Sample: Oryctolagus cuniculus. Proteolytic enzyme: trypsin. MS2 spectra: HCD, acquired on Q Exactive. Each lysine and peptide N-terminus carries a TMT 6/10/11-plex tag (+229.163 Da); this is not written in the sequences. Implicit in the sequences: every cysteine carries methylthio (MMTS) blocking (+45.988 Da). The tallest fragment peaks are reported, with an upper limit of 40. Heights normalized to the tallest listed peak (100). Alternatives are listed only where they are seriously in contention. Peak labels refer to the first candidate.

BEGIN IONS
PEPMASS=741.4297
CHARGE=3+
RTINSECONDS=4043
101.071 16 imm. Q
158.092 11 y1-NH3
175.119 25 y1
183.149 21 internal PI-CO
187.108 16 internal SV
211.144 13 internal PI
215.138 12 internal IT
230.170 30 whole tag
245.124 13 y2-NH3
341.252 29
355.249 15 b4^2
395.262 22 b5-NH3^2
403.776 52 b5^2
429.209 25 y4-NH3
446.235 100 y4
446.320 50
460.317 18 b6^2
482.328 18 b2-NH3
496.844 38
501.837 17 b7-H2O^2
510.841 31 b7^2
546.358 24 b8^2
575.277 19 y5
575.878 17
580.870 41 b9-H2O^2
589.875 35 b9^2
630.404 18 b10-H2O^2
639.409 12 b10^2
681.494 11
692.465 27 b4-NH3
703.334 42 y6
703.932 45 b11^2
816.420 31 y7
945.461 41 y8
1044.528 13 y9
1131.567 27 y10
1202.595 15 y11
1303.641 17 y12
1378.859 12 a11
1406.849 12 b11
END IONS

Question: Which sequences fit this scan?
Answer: LRPIPITASVEIQEPSSR
Estimated probability: 99%